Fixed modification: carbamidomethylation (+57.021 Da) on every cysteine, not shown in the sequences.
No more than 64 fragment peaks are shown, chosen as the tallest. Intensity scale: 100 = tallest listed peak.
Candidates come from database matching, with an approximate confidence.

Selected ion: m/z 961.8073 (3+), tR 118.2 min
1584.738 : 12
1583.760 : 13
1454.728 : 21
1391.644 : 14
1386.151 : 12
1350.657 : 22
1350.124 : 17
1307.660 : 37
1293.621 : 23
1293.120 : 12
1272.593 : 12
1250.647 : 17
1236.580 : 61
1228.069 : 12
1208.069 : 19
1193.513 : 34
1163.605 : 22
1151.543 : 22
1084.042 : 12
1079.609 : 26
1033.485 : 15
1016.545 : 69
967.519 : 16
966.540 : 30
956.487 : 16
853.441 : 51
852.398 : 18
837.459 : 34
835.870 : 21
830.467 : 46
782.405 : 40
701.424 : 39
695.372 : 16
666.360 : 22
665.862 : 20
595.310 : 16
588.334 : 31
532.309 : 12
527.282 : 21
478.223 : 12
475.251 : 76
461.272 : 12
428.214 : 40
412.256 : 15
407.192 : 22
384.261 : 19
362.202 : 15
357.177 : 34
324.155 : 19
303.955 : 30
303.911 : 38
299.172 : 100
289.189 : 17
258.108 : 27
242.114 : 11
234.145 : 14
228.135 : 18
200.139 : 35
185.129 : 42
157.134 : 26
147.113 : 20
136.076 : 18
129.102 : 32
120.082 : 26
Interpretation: IANLGNCNDSKLEFGSFWELIGEAAK
Probability: 99%
Mods: only the fixed ones | Elemental formula: C128H195N33O41S | Calculated mass: 2882.3909 Da | Error: +3.2 ppm | Share of listed intensity explained: 55% | Cleavages seen: 17 of 25 | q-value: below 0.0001 | From protein: Protein S100-A14 (S100a14, Q9D2Q8) | Position in protein: 68-93 | Protein's organism: Mus musculus | Observed mass: 2882.400 Da | Order taken from the database: I1-A2, N6-D9, S10-L12, G22-E23
Identified fragments:
mz,ion
120.082,imm F
129.102,y1-H2O
147.113,y1
157.134,a2
185.129,b2
200.139,y2-H2O
228.135,NL internal
258.108,GEA internal
289.189,y3
299.172,b3
384.261,a4
412.256,b4
475.251,y5
588.334,y6
701.424,y7
830.467,y8
852.398,b16-NH3(2+)
956.487,y17(2+)
1016.545,y9
1163.605,y10
1208.069,y21(2+)
1228.069,y22-NH3(2+)
1236.580,y22(2+)
1250.647,y11
1293.120,y23(2+)
1293.621,y23(2+)+i
1307.660,y12
1350.124,y24(2+)
1454.728,y13
1583.760,y14

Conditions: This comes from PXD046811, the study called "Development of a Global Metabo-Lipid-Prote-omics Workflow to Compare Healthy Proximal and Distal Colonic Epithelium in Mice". This one is from Mus musculus. Sample details: genotype: wild type; health: healthy. The enzyme used for digestion was trypsin. The mass spectrometer used was Q Exactive HF-X, with HCD as the fragmentation method.